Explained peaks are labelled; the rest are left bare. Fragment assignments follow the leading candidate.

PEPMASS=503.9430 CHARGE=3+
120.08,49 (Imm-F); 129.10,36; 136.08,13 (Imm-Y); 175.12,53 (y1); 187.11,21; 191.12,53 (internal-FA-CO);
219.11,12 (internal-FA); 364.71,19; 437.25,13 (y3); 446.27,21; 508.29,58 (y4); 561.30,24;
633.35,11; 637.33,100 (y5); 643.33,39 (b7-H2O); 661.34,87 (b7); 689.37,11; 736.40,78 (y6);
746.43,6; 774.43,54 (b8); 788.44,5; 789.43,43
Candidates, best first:
1) RFAAGGTIVEAYVR (confidence 90%)
Modified residues: none
Theoretical neutral mass: 1508.8100 Da
Error: -1.8 ppm
Protein: HIRAN domain-containing protein (PP_3897, Q88G29)
Location: 90-103
Organism: Pseudomonas putida
Observed mass: 1508.807 Da
Order taken from the database: R1-T7, Y12-V13

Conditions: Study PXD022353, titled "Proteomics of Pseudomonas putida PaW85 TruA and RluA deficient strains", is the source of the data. Taxonomy: Pseudomonas putida KT2440. The sample: strain: PaW85 (KT2440 isogenic); material: whole cells; genotype: rluA deletion; medium: M9 glucose + casamino acids; time: mid-log phase. Digestion protease: trypsin. Run on LTQ Orbitrap XL.